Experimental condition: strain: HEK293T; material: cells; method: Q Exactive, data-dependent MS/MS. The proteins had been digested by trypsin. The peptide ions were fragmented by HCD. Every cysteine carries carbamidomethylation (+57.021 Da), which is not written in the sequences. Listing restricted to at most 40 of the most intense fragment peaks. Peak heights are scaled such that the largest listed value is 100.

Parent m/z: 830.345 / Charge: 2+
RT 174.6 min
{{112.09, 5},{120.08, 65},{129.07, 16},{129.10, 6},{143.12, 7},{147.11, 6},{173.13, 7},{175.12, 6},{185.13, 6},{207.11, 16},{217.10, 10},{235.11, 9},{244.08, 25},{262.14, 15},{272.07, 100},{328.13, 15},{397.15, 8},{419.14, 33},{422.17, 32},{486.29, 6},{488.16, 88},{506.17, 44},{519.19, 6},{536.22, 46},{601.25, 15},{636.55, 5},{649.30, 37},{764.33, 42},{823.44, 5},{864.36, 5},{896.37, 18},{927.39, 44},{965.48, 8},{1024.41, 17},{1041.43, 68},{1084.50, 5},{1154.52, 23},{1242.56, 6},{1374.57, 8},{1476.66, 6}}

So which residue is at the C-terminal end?
Lysine, written K.

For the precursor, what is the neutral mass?
1658.675 Da [(m/z − 1.00728) × 2].

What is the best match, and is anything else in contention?
(-17.03)-QCFSLNYDLNCDK
P(correct): 99%
Close rivals: n/a

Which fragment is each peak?
147.11 y1, 262.14 y2, 422.17 y3, 536.22 y4, 649.30 y5, 764.33 y6, 927.39 y7, 1041.43 y8, 1154.52 y9, 272.07 b2, 419.14 b3, 506.17 b4, 896.37 b7, 129.10 y1-H2O, 519.19 y4-NH3, 1024.41 y8-NH3, 488.16 b4-H2O, 601.25 b5-H2O, 244.08 a2, 207.11 int. FS-CO, 217.10 int. FS-H2O, 235.11 int. FS, 120.08 immonium F

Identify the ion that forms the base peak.
m/z 272.07 is identified as b2, representing the first 2 residues (QC), charge 1+.

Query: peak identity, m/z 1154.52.
m/z 1154.52 is identified as y9, representing the last 9 residues (LNYDLNCDK), charge 1+.

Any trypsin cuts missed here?
Missed sites: 0.

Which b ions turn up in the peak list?
b2, b3, b4 and b7.